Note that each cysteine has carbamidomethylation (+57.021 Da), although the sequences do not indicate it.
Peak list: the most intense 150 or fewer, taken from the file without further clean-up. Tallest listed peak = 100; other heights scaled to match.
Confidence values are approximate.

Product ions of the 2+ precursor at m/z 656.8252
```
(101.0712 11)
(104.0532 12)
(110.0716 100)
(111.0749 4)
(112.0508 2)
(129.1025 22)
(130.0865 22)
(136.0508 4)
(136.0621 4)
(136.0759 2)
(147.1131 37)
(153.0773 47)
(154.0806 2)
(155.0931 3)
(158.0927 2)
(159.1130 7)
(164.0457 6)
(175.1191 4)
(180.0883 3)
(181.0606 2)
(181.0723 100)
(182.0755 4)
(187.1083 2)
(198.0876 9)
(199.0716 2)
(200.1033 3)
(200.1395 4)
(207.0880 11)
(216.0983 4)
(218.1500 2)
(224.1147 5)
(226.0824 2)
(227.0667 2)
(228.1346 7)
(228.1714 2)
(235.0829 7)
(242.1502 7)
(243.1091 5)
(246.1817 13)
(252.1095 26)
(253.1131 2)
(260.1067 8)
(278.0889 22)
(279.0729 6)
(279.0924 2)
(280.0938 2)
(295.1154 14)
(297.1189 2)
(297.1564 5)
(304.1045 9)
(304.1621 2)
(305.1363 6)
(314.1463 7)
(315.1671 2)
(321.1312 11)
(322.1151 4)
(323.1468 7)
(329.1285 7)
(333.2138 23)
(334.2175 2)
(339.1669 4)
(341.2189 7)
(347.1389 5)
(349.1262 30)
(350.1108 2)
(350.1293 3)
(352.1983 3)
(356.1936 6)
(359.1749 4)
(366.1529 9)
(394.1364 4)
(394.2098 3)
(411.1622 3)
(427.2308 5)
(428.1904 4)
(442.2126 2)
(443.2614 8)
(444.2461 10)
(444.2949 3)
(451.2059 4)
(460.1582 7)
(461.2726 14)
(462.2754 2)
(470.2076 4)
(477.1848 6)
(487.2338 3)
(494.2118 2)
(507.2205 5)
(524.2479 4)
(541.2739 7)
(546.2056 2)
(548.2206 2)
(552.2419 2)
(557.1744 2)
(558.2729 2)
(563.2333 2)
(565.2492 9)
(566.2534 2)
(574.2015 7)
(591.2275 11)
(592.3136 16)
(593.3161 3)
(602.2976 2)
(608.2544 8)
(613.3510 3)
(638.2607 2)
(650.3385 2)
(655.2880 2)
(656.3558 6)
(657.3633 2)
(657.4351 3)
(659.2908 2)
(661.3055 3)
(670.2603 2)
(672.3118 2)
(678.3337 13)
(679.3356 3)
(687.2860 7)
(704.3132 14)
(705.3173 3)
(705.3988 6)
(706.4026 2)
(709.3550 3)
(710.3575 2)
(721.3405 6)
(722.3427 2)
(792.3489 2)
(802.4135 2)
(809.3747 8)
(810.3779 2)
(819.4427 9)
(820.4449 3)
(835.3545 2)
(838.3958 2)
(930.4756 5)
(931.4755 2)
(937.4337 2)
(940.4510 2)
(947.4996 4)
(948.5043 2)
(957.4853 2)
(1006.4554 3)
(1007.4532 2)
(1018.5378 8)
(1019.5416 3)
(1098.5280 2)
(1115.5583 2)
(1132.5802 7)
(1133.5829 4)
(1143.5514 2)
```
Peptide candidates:
  [Carbamyl]-HNAQNLMQSVK, 0.99
Modified residues: carbamylation on the N-terminus
Chemical formula: C53H89N19O18S
Error: +0.4 ppm
Taxon: Homo sapiens
Neutral mass: 1311.636 Da
Order not shown by the fragments: none
Assignments:
101.0712: Q immonium
104.0532: M immonium
110.0716: H immonium
111.0749: H immonium 13C
129.1025: y1-H2O
130.0865: y1-NH3
147.1131: y1
153.0773: a1
154.0806: a1 13C
159.1130: int SV-CO
181.0723: b1
182.0755: b1 13C
187.1083: int SV
198.0876: int QS-H2O
200.1033: int AQ
200.1395: int NL-CO
216.0983: int QS
228.1346: int NL
228.1714: y2-H2O
243.1091: int QN
246.1817: y2
260.1067: int MQ
278.0889: b2-NH3
279.0924: b2-NH3 13C
295.1154: b2
297.1564: int QSV-H2O
314.1463: int NAQ
315.1671: int QSV
329.1285: int MQS-H2O
333.2138: y3
334.2175: y3 13C
347.1389: int MQS
349.1262: b3-NH3
350.1293: b3-NH3 13C
356.1936: int QNL
359.1749: int NLM
366.1529: b3
427.2308: int AQNL
428.1904: int NAQN
443.2614: y4-H2O
444.2461: y4-NH3
461.2726: y4
462.2754: y4 13C
477.1848: b4-NH3
487.2338: int QNLM
494.2118: b4
591.2275: b5-NH3
592.3136: y5
593.3161: y5 13C
608.2544: b5
704.3132: b6-NH3
705.3173: b6-NH3 13C
705.3988: y6
706.4026: y6 13C
721.3405: b6
722.3427: b6 13C
802.4135: y7-NH3
819.4427: y7
820.4449: y7 13C
835.3545: b7-NH3
930.4756: y8-NH3
931.4755: y8-NH3 13C
947.4996: y8
948.5043: y8 13C
1018.5378: y9
1019.5416: y9 13C
1115.5583: y10-NH3
1132.5802: y10
1133.5829: y10 13C

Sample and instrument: The sample originates from Homo sapiens. Sample conditions: clinical group: histologically normal; time: adult; material: monocytes; extract: basic reversed-phase peptide fractionation; method: basic reversed-phase fractionation, LTQ Orbitrap Velos; fraction: 14. Precursor fragmentation: HCD.